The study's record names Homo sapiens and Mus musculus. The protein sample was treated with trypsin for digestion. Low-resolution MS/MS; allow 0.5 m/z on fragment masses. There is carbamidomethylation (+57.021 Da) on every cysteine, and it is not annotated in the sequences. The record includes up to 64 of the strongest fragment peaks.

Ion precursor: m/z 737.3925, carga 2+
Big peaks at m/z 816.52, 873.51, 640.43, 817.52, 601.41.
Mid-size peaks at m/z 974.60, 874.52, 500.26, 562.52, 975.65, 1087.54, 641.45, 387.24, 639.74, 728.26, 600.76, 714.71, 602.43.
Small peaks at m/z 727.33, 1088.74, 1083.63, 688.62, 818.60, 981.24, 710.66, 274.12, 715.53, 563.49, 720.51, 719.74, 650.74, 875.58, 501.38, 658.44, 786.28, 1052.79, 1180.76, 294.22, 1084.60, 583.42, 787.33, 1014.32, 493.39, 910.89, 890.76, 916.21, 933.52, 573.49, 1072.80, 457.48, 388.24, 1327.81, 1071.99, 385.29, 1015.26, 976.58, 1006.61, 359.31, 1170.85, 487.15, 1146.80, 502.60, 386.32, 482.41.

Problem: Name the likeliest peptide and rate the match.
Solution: TEQKNNTRDIVR - secure

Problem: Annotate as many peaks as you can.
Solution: 274.12: y_2, 387.24: y_3, 658.44: y_5, 873.51: y_7, 359.31: b_3, 487.15: b_4, 601.41: b_5, 816.52: b_7, 1087.54: b_9, 600.76: b_10^2+, 640.43: y_5-H2O, 583.42: b_5-H2O, 728.26: parent-H2O^2+, 388.24: y_3 isotope, 602.43: b_5 isotope, 641.45: y_5-H2O isotope, 817.52: b_7 isotope, 874.52: y_7 isotope, 1088.74: b_9 isotope

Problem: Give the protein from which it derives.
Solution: Carboxylic ester hydrolase (Pv_tr_11548.t1, A0A9Y0CGP3, Mus musculus), residues 380 to 391.